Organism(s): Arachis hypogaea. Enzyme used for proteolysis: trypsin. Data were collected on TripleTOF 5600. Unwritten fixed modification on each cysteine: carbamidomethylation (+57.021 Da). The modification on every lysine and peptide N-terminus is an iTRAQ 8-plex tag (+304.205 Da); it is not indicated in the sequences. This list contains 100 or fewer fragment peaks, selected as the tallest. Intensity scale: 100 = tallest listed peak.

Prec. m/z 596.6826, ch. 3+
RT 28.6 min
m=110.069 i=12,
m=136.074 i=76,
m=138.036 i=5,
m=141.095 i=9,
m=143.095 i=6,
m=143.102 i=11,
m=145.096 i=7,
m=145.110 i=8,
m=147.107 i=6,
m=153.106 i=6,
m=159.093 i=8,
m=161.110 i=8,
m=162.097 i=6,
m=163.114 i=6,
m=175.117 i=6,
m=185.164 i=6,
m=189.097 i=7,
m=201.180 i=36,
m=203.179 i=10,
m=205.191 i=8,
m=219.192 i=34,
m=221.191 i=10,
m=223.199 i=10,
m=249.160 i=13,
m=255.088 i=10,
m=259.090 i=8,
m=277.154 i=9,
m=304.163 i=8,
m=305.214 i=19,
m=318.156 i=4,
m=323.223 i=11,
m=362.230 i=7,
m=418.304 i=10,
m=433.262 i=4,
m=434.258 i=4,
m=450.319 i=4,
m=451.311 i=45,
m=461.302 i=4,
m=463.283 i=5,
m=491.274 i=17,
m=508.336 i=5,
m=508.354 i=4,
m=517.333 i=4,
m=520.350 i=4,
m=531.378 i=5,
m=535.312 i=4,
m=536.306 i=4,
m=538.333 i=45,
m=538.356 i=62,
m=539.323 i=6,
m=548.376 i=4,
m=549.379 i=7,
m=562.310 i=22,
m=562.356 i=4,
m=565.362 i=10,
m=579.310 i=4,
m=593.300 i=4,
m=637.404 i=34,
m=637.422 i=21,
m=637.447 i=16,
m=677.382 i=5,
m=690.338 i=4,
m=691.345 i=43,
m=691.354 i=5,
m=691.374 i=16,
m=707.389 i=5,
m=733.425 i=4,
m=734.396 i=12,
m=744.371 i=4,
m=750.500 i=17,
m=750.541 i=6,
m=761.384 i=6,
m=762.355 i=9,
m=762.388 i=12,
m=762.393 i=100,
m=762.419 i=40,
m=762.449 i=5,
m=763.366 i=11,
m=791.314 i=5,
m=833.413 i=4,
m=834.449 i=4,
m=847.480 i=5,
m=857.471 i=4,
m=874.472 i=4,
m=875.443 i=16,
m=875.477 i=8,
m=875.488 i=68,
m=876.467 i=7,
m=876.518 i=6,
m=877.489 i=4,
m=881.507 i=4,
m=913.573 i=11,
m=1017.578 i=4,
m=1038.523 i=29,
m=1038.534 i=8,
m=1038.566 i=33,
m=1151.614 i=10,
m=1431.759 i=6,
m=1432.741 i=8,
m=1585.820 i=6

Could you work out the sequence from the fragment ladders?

The 3+ precursor ion, m/z 596.6826, has neutral mass 1787.026 Da.

y ions in order from the C-terminus, measured from water plus a proton (19.018):
y1 451.311: +432.293 = K(+304.21)
y2 538.356: +87.045 = S
y3 637.422: +99.066 = V
y4 750.500: +113.078 = L/I
y5 913.573: +163.073 = Y
From the last y ion to the whole peptide (MH+): 874.46 = residues left unassigned

Series: b; read from: N-terminus; start: a proton (1.007):
b1 362.230: +361.223 = G with the terminal +304.21
b2 491.274: +129.044 = E
b3 562.310: +71.036 = A
b4 691.354: +129.044 = E
b5 762.393: +71.039 = A
b6 875.477: +113.084 = L/I
b7 1038.534: +163.057 = Y
b8 1151.614: +113.080 = L/I
From the last b ion to the whole peptide (MH+ - H2O): 618.41 = residues left unassigned

Peptide match GEAEAIYLVSK; calc. mass 1787.029 Da. Note that the steps do not separate L from I.

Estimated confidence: almost certain, 99%
Annotation: y1 +K 451.311, y2 +S 538.356, y3 +V 637.422, y4 +L 750.500, y5 +Y 913.573, y9^3+ 433.262, b1 +G 362.230, b2 +E 491.274, b3 +A 562.310, b4 +E 691.354, b5 +A 762.393, b6 +I 875.477, b7 +Y 1038.534, b8 +L 1151.614, y2-H2O 520.350, b5-H2O 744.371, b6-H2O 857.471, a2 463.283, a5 734.396, a6 847.480, Y immonium 136.074, intact tag 305.214